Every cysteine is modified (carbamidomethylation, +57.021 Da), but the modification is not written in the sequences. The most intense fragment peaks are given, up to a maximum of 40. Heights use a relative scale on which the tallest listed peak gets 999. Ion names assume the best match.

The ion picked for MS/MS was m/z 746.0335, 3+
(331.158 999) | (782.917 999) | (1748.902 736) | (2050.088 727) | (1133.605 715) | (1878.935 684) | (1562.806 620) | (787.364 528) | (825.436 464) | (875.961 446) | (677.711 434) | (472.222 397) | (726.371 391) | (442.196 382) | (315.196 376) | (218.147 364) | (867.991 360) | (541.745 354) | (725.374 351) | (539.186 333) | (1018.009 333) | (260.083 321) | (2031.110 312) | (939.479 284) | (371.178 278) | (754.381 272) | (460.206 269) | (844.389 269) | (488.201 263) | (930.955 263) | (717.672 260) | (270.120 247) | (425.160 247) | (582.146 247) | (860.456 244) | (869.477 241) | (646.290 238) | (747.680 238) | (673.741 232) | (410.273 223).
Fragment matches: y2 +AK (218.147), y10 (1133.605), y13^2 +GQM (725.374), y14 +L (1562.806), y15 +W (1748.902), y16^2 +E (939.479), b3 +DSG (260.083), b5 +VE (488.201), b7 +WL (787.364), b8 +G (844.389), y16-NH3^2 (930.955), a5 (460.206), internal GVEW (472.222)
Peptide: DSGVEWLGQMPAHWEVVPAK (90%)
Modifications: none
Molecular formula: C102H150N26O29S
Precursor error: +0.2 ppm
Matched intensity: 34%
Bonds covered: 8 of 19
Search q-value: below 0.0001
Protein match: Type I restriction-modification system specificity subunit (CCNA_00657, A0A0H3C7H7)
Residues: 228-247
Precursor neutral mass: 2235.079 Da

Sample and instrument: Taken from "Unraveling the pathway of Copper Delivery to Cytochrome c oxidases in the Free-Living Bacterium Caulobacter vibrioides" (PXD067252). organism=Caulobacter vibrioides NA1000. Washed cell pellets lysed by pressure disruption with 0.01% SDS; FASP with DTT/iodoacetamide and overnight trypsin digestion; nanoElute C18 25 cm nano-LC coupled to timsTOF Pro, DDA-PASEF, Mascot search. The sample: strain: NA1000; material: whole cells. Proteolysis was carried out with trypsin. What were the spectra measured on? timsTOF Pro.